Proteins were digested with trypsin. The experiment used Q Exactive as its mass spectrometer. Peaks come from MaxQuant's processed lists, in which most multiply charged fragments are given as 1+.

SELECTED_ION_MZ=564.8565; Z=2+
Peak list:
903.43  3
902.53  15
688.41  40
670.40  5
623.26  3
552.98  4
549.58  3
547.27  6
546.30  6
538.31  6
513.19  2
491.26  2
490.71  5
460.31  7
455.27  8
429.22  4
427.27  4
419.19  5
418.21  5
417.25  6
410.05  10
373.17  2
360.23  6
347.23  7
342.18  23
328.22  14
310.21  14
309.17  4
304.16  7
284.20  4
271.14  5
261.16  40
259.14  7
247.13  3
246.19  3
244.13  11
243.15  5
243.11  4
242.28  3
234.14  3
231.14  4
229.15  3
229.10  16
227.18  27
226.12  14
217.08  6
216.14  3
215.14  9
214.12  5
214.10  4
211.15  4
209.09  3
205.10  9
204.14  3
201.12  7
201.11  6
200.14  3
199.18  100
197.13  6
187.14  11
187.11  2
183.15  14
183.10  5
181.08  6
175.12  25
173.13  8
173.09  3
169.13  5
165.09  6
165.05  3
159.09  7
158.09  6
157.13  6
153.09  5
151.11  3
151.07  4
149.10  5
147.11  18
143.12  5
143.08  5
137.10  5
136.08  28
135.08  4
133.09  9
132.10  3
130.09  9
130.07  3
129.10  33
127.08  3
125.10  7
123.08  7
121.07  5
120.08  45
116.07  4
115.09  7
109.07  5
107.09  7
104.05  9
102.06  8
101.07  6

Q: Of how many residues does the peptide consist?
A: 10 residues in total.

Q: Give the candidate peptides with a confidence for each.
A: IITLPMLLSK, probability 0.99

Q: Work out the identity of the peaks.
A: 104.05 = immonium M, 129.10 = y1-H2O, 130.09 = y1-NH3, 147.11 = y1, 199.18 = a2, 216.14 = y2-H2O, 227.18 = b2, 234.14 = y2, 310.21 = b3-H2O, 328.22 = b3, 342.18 = int. LPM, 347.23 = y3, 455.27 = int. LPML, 460.31 = y4, 670.40 = y6-H2O, 688.41 = y6, 902.53 = y8

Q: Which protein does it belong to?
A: Cohesin subunit SA-1 (STAG1, Q8WVM7), residues 572 to 581.

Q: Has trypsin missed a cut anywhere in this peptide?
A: The peptide contains none.

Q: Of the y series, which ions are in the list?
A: y1, y2, y3, y4, y6 and y8.